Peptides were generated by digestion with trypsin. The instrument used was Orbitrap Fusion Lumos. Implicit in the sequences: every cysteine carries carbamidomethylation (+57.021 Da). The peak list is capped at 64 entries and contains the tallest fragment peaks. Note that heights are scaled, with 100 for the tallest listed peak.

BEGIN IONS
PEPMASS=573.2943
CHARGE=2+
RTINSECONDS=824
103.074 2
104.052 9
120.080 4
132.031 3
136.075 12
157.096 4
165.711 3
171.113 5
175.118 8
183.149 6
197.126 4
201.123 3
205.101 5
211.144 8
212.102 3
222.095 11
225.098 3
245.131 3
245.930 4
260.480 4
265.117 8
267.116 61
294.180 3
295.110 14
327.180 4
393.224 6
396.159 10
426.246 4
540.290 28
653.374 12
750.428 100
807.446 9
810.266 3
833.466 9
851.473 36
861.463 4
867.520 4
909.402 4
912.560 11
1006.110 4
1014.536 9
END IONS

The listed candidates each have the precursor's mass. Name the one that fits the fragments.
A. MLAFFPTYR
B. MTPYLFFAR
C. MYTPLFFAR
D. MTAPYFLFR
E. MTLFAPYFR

C, namely MYTPLFFAR. b and y ions that find a matching peak: 3 for A, 5 for B, 10 for C, 2 for D and 3 for E.

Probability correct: 0.99
Peaks accounted for:
- Imm-M, 104.052
- Imm-F, 120.080
- Imm-Y, 136.075
- y1, 175.118
- int(PL-CO), 183.149
- int(PL), 211.144
- int(YT), 265.117
- a2, 267.116
- b2, 295.110
- y3, 393.224
- b3, 396.159
- y7++, 426.246
- y4, 540.290
- y5, 653.374
- y6, 750.428
- y7-H2O, 833.466
- y7, 851.473
- y8, 1014.536